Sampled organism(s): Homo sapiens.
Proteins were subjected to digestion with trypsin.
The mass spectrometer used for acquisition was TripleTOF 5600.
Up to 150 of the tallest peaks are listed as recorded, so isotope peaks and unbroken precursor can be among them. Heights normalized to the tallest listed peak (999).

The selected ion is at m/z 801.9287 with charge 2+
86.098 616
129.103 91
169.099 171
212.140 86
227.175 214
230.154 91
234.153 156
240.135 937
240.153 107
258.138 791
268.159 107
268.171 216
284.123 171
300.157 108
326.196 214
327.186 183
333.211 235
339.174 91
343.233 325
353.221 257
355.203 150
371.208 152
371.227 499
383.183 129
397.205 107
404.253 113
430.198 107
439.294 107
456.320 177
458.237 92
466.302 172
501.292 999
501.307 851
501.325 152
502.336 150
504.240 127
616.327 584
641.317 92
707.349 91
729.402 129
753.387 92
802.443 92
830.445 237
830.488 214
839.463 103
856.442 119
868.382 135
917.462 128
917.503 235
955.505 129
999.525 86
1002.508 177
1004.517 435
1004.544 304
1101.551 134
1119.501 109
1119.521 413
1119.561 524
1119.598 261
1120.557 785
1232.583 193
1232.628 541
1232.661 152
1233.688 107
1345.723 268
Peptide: GSLLIDSSTIDPAVSK
Confidence: confident
PTMs: none; Formula: C69H119N17O26; Calculated monoisotopic mass: 1601.8512 Da; Precursor mass error: -5.2 ppm; Intensity explained: 49%; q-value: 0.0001; Taxon: Homo sapiens; Neutral mass: 1601.843 Da; Residues the ladder does not order: G1-L3, V14-K16
Identified fragments: y3 at 333.211 | y4 at 404.253 | y5 at 501.307 | y6 at 616.327 | y7 at 729.402 | y8 at 830.445 | y9 at 917.503 | y10 at 1004.517 | y11 at 1119.561 | y12 at 1232.628 | y13 at 1345.723 | b4 at 371.227 | y1-18 at 129.103 | y11-18 at 1101.551 | b3-18 at 240.135 | b4-18 at 353.221 | b5-18 at 466.302 | b9-18 at 856.442 | a3 at 230.154 | a4 at 343.233 | internal LL at 227.175 | internal DPA at 284.123 | internal IDPA at 397.205 | imm(L/I) at 86.098